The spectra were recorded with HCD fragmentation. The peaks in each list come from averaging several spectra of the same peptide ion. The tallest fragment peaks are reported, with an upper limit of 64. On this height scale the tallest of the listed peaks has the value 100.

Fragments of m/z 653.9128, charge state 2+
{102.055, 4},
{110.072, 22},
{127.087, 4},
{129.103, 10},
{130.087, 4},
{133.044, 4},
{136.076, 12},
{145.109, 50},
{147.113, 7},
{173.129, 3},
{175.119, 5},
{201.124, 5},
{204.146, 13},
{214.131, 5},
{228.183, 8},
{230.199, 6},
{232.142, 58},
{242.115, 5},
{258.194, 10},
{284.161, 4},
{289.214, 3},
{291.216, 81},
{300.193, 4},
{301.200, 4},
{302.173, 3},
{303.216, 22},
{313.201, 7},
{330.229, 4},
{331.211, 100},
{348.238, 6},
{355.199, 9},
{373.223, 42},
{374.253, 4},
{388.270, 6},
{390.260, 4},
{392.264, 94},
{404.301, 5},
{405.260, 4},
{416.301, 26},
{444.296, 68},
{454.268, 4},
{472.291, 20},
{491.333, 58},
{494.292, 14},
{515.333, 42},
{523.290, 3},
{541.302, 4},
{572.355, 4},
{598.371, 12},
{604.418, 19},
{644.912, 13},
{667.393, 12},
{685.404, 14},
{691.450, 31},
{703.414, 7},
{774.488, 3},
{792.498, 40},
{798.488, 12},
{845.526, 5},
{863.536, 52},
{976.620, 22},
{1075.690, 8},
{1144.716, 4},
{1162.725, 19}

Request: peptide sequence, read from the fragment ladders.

Neutral mass 1305.811 Da (precursor m/z 653.9128, 2+).

For the y series, read from the C-terminus and start from water plus a proton (19.018):
y1 291.216: +272.198 = K(+144.10)
y2 392.264: +101.048 = T
y3 491.333: +99.069 = V
y4 604.418: +113.085 = L/I
y5 691.450: +87.032 = S
y6 792.498: +101.048 = T
y7 863.536: +71.038 = A
y8 976.620: +113.084 = L/I
y9 1075.690: +99.070 = V
Remainder from the last y ion to MH+: 231.13 = S with the terminal +144.10

b series, N-terminal end first, starting from the mass of a proton (1.007):
b1 232.142: +231.135 = S with the terminal +144.10
b2 331.211: +99.069 = V
b3 444.296: +113.085 = L/I
b4 515.333: +71.037 = A
b6 703.414: +188.081 = a gap that fits G + M, or S + T (order open)

Peptide matched to the spectrum: (+144.10)-SVIATSIVTK(+144.10), computed mass 1305.811 Da. Telling L from I takes more than these masses.

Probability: 0.99
Assigned peaks: 291.216 -> y1; 392.264 -> y2; 491.333 -> y3; 604.418 -> y4; 691.450 -> y5; 792.498 -> y6; 863.536 -> y7; 976.620 -> y8; 1075.690 -> y9; 232.142 -> b1; 331.211 -> b2; 444.296 -> b3; 515.333 -> b4; 703.414 -> b6; 374.253 -> y2-H2O; 774.488 -> y6-H2O; 845.526 -> y7-H2O; 313.201 -> b2-H2O; 598.371 -> b5-H2O; 685.404 -> b6-H2O; 798.488 -> b7-H2O; 204.146 -> a1; 303.216 -> a2; 416.301 -> a3; 644.912 -> p-H2O++; 173.129 -> int SI-CO; 201.124 -> int SI; 284.161 -> int TSI-H2O; 300.193 -> int SIV; 302.173 -> int TSI; 145.109 -> whole tag